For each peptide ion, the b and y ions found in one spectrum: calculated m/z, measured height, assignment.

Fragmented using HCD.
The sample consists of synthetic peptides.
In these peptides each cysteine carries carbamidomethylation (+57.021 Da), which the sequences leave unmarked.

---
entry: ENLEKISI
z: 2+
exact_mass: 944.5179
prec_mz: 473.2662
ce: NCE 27
mz: [132.102,219.134,244.093,351.723,357.177,460.313,589.356,702.440,727.398,814.430]
I: [82,100,72,10,25,46,75,46,11,17]
ion: ["y1","y2","b2","y6++","b3","y4","y5","y6","b6","b7"]

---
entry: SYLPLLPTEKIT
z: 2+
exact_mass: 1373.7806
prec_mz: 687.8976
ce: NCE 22
mz: [120.066,233.150,251.103,361.245,364.187,461.239,506.308,562.850,571.826,574.324,628.368,687.408,688.388,801.472,914.556,1011.608,1014.551,1124.693,1142.646,1255.730]
I: [4,3,69,3,53,4,100,37,4,12,11,30,65,10,2,62,2,4,5,3]
ion: ["y1","y2","b2","y3","b3","b4","y9++","y10++","b10++","b5","b11++","b6","y6","y7","y8","y9","b9","y10","b10","b11"]

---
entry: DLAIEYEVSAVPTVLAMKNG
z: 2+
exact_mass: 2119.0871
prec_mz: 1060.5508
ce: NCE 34
mz: [229.118,300.155,318.177,413.239,449.218,520.255,542.282,633.339,705.345,732.407,834.388,930.508,933.456,1029.576,1100.613,1187.645,1286.714,1415.756]
I: [48,100,23,20,15,16,20,18,14,5,11,56,8,10,7,14,8,4]
ion: ["b2","b3","y3","b4","y4","y5","b5","y6","b6","y7","b7","y9","b8","y10","y11","y12","y13","y14"]

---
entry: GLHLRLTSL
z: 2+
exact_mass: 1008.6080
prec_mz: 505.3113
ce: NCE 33
mz: [110.071,132.102,171.113,219.134,289.182,308.172,320.182,345.724,396.248,420.259,421.256,439.764,476.801,577.357,589.367,690.441,702.451,791.489,839.510,878.521]
I: [36,10,3,15,10,23,1,5,11,100,2,6,3,6,22,3,44,4,21,2]
ion: ["imm(H)","y1","b2","y2","b5++","b3","y3","b6++","b7++","y7++","b4","b8++","y8++","b5","y5","b6","y6","b7","y7","b8"]

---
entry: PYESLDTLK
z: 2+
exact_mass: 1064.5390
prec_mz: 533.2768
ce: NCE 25
mz: [147.113,260.197,261.123,361.245,390.166,476.271,477.198,484.750,589.356,676.388,705.309,805.430,919.441,968.494]
I: [8,2,42,14,16,5,5,3,7,28,10,100,3,64]
ion: ["y1","y2","b2","y3","b3","y4","b4","y8++","y5","y6","b6","y7","b8","y8"]

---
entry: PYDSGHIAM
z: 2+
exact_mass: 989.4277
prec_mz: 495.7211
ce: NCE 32
mz: [150.058,221.095,261.123,329.135,334.180,376.150,385.677,421.196,463.182,471.238,520.204,528.260,615.292,657.263,730.319,770.347,841.384,893.382]
I: [28,17,10,82,2,12,23,11,2,6,15,3,8,100,19,4,2,20]
ion: ["y1","y2","b2","b6++","y3","b3","b7++","b8++","b4","y4","b5","y5","y6","b6","y7","b7","b8","y8"]